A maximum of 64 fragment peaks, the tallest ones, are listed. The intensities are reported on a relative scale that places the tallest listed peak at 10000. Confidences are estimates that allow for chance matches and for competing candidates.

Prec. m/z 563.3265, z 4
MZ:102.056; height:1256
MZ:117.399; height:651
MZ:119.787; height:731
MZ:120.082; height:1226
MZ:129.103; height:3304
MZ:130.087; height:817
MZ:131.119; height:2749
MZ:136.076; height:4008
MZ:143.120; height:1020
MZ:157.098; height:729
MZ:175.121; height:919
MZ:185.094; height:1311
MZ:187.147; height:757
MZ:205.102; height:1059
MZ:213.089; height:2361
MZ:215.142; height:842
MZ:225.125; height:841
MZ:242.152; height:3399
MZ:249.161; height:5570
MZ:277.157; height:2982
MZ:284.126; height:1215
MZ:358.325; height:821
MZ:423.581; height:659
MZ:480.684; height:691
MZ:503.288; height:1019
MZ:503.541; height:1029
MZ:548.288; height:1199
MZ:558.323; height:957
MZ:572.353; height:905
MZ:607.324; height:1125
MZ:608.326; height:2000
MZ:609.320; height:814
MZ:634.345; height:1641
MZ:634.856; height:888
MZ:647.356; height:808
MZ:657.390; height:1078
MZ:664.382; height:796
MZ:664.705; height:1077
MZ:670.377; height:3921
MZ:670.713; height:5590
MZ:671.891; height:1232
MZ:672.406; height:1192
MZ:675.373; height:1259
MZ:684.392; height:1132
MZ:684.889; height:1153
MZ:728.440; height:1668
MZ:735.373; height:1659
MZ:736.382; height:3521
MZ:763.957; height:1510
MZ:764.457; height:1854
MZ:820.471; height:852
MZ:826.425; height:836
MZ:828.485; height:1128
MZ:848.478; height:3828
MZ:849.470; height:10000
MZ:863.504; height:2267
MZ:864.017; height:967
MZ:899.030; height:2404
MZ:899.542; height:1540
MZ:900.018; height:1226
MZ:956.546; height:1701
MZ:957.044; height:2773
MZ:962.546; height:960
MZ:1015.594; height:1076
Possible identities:
#1 IQPDAAQAIAQKLVQRLDGSK (99%)
PTMs: none | Monoisotopic mass: 2249.2492 Da | Error: +12.3 ppm | Cleavages seen: 10 of 20 | Protein match: Propeptide PepSY amd peptidase M4 (DEACI_1129, A0A8S0XAY7) | Taxon: Acididesulfobacillus acetoxydans | Precursor neutral mass: 2249.277 Da
Interpreted peaks:
* 129.103 = y(1)-H2O
* 130.087 = y(1)-NH3
* 225.125 = b(2)-NH3
* 242.152 = b(2)
* 284.126 = int. PDA
* 572.353 = y(10) 2+
* 670.377 = y(19) 3+
* 670.713 = y(19) 3+ isotope
* 671.891 = y(12) 2+
* 675.373 = y(6)
* 728.440 = y(13) 2+
* 763.957 = y(14) 2+
* 764.457 = y(14) 2+ isotope
* 863.504 = y(16) 2+
* 899.030 = y(17) 2+
* 956.546 = y(18) 2+
* 957.044 = y(18) 2+ isotope
* 1015.594 = y(9)

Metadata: The sample was sourced from Acididesulfobacillus acetoxydans. The sample: strain: DSM 29876; material: cells; medium: anoxic basal medium with glycerol and yeast extract; time: mid-exponential phase; treatment: sulfate as electron acceptor (20 mM sulfate). Proteins were digested with trypsin. Instrument: Orbitrap Exploris 480 (fragmentation by HCD).